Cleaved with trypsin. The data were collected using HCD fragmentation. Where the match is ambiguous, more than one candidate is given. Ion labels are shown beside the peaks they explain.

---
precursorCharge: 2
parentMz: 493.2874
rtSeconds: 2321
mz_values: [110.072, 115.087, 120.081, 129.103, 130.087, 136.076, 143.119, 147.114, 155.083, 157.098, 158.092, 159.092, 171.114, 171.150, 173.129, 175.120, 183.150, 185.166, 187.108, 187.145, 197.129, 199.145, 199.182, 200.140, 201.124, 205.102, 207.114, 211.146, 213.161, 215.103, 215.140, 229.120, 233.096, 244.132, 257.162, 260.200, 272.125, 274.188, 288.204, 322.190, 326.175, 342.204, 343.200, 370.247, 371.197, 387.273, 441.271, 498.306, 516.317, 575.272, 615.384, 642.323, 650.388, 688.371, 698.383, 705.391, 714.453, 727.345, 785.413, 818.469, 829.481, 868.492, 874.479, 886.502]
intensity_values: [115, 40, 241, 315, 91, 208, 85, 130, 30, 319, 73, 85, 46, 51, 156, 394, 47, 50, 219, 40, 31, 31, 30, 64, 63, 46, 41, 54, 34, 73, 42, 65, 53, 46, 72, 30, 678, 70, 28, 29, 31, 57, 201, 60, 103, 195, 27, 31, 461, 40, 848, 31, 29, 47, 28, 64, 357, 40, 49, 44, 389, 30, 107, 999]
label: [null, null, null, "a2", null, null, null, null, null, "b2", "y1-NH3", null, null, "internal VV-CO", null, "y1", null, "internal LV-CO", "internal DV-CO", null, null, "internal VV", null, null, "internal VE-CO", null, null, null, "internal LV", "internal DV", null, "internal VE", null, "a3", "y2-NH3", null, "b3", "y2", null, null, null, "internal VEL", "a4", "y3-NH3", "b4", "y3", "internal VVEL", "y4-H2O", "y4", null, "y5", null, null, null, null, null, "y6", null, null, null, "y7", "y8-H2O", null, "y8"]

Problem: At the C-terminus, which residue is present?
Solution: R, arginine.

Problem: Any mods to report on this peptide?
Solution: No, there is none to report.

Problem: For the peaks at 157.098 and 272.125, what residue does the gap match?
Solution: The separation is 115.027, consistent with aspartate (D) at residue mass 115.027.

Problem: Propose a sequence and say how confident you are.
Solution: VGDVVELVR
Assignment confidence: high

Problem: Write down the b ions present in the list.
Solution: b2, b3 and b4.